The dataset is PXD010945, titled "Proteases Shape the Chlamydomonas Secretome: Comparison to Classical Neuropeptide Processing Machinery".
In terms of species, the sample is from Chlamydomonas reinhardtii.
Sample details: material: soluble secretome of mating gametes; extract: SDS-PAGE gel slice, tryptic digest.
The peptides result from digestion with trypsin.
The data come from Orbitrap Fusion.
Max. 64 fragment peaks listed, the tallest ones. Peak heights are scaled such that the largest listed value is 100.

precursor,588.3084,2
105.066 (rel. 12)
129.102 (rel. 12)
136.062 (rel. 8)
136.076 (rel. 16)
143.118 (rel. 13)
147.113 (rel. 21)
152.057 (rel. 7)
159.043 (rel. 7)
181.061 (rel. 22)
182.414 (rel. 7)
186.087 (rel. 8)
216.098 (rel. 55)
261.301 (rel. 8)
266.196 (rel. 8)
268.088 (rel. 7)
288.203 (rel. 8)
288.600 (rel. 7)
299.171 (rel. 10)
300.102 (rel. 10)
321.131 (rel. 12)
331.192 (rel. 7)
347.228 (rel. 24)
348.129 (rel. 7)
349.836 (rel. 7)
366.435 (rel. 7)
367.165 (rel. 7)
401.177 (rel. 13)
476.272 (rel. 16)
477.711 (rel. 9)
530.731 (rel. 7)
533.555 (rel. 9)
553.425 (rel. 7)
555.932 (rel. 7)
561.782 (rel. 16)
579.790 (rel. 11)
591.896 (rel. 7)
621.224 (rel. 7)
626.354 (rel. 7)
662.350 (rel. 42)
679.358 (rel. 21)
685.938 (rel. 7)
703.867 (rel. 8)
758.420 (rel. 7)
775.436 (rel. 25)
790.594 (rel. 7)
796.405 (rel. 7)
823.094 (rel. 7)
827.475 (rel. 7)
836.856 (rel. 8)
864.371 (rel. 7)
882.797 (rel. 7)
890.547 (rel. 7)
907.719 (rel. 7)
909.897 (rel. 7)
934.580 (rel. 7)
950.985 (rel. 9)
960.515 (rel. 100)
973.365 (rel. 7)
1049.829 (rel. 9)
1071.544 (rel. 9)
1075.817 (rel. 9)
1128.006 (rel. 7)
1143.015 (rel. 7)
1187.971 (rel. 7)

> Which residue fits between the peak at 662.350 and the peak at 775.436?
The gap is 113.086, which matches leucine or isoleucine (L/I), residue mass 113.084.

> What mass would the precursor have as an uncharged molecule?
1174.602 Da, from (m/z − 1.00728) × 2.

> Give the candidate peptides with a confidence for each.
SQGQIWESIK
Confidence: near certain

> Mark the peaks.
960.52 (y8+), 216.10 (b2+), 662.35 (y5+), 775.44 (y6+), 347.23 (y3+), 147.11 (y1+), 476.27 (y4+), 401.18 (b4+), 129.10 (y1-H2O+), 579.79 (precursor-NH3++), 299.17 (internal GQI), 1071.54 (y9-NH3+), 186.09 (internal QG)

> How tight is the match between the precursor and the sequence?
That is an error of +3.4 ppm, since the calculated m/z is 588.3064.

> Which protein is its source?
Protein MEMO1 (CHLRE_02g096200v5, A0A2K3E1W3), residues 201 to 210.

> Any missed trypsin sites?
No missed cleavages.